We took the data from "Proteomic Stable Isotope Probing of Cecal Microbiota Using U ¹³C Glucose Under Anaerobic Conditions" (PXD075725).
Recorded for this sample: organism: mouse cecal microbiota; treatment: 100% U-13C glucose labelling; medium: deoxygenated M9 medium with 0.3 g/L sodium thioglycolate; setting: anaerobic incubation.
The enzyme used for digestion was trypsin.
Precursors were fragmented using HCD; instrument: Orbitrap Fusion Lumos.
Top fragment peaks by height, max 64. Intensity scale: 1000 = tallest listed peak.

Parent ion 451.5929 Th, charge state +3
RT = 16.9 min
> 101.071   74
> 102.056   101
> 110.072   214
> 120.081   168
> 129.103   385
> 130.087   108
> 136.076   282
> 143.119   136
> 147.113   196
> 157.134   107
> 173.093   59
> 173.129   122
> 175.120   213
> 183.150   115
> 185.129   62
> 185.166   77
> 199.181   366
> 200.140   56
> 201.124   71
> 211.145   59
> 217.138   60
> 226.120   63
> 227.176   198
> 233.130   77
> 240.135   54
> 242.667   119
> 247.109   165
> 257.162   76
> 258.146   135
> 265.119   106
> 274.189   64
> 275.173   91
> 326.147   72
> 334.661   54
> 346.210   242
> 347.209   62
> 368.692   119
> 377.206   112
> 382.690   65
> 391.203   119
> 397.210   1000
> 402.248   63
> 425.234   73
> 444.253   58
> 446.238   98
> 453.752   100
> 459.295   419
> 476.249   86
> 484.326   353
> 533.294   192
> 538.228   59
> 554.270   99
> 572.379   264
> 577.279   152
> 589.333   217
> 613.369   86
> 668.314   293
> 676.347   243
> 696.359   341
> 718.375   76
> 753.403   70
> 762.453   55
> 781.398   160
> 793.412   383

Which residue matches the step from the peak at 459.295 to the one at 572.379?
Delta = 113.084; match: leucine or isoleucine (L/I) (residue mass 113.084).

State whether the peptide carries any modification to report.
No reportable modification.

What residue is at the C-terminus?
Lysine, written K.

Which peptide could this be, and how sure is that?
#1 GDRPQNLIIAQK (prob. 99%)

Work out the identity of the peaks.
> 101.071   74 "imm Q"
> 102.056   101 "?"
> 110.072   214 "?"
> 120.081   168 "?"
> 129.103   385 "y1-H2O"
> 130.087   108 "y1-NH3"
> 136.076   282 "?"
> 143.119   136 "?"
> 147.113   196 "y1"
> 157.134   107 "?"
> 173.093   59 "?"
> 173.129   122 "?"
> 175.120   213 "?"
> 183.150   115 "?"
> 185.129   62 "?"
> 185.166   77 "?"
> 199.181   366 "?"
> 200.140   56 "?"
> 201.124   71 "?"
> 211.145   59 "?"
> 217.138   60 "?"
> 226.120   63 "?"
> 227.176   198 "?"
> 233.130   77 "?"
> 240.135   54 "?"
> 242.667   119 "?"
> 247.109   165 "?"
> 257.162   76 "y2-H2O"
> 258.146   135 "y2-NH3"
> 265.119   106 "?"
> 274.189   64 "?"
> 275.173   91 "y2"
> 326.147   72 "b6-NH3++"
> 334.661   54 "b6++"
> 346.210   242 "y3"
> 347.209   62 "?"
> 368.692   119 "?"
> 377.206   112 "?"
> 382.690   65 "b7-NH3++"
> 391.203   119 "b7++"
> 397.210   1000 "?"
> 402.248   63 "?"
> 425.234   73 "?"
> 444.253   58 "?"
> 446.238   98 "?"
> 453.752   100 "?"
> 459.295   419 "y4"
> 476.249   86 "?"
> 484.326   353 "?"
> 533.294   192 "?"
> 538.228   59 "?"
> 554.270   99 "b5"
> 572.379   264 "y5"
> 577.279   152 "?"
> 589.333   217 "?"
> 613.369   86 "?"
> 668.314   293 "b6"
> 676.347   243 "?"
> 696.359   341 "?"
> 718.375   76 "?"
> 753.403   70 "a7"
> 762.453   55 "?"
> 781.398   160 "b7"
> 793.412   383 "?"